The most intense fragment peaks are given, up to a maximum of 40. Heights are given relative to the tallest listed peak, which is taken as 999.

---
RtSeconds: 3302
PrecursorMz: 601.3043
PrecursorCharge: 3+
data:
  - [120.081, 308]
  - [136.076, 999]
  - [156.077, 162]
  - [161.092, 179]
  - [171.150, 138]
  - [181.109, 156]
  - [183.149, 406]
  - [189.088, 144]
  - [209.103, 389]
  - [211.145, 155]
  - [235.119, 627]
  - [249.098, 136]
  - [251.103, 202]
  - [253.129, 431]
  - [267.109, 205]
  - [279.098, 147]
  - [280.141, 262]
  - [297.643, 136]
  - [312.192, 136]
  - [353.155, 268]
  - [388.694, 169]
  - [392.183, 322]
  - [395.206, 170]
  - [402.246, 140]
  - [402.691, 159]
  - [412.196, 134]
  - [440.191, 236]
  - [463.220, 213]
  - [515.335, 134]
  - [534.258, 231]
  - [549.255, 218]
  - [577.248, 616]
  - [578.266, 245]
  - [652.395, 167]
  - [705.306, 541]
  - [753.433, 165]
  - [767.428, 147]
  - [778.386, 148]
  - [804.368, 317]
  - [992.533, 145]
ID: TSNHHQVVIDYLAAHP
Posterior probability: 90%
Mods: none; Calculated monoisotopic mass: 1800.8907 Da; Precursor error: +0.2 ppm; Intensity explained: 57%; Backbone bonds with an ion: 7 of 15; Measured neutral mass: 1800.891 Da; Order taken from the database: T1-S2, N3-H4, V8-L12, H15-P16
Ions assigned:
- Imm-Y, 136.076
- a(2), 161.092
- b(2), 189.088
- y(2)-H2O, 235.119
- y(2), 253.129
- int(AAH), 280.141
- b(6)^2, 353.155
- int(IDY), 392.183
- y(4), 395.206
- b(7)^2, 402.691
- a(4), 412.196
- b(4), 440.191
- int(DYLA), 463.220
- a(5), 549.255
- b(5), 577.248
- b(6), 705.306
- b(7), 804.368

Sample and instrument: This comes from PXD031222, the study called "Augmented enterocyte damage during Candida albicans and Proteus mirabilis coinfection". The study's record names Candida albicans and Proteus mirabilis HI4320. Recorded for this sample: strain: HI4320; medium: KBM cell culture medium; treatment: none (unconditioned medium); time: 5 h. The digestion used trypsin. The data come from Q Exactive HF.